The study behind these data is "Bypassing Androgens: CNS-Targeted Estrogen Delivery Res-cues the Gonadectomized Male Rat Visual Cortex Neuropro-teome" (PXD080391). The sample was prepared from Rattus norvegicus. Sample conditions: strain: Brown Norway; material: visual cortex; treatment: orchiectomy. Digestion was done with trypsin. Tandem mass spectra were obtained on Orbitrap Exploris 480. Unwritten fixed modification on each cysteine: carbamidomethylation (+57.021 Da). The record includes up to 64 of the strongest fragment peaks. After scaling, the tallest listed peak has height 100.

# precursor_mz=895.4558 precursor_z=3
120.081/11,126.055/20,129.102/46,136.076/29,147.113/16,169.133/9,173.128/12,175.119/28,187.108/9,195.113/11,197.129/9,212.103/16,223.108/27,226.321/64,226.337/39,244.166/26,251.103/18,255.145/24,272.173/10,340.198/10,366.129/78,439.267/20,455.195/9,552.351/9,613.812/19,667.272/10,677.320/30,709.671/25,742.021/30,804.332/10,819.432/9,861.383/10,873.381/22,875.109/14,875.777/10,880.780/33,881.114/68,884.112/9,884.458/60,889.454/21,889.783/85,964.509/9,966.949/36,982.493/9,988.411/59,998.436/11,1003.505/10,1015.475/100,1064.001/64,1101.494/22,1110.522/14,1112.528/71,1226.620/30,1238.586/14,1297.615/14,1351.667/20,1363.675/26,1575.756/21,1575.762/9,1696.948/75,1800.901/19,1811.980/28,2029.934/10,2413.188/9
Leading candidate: RAWNTEDDLPVYLARPGSAAQTPR (prob. 0.90)
Precursor mass error: -0.4 ppm
Matched intensity: 30%
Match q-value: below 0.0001
Protein's organism: Rattus norvegicus
Peak annotations:
m/z 136.076: immonium Y
m/z 175.119: y1
m/z 255.145: y2-17
m/z 272.173: y2
m/z 873.381: b7
m/z 884.458: y9
m/z 889.454: precursor-18(3+)
m/z 889.783: precursor-17(3+)
m/z 988.411: b8
m/z 1101.494: b9
m/z 1297.615: b11
m/z 1696.948: y16
m/z 1800.901: b15
m/z 1811.980: y17
m/z 2413.188: b22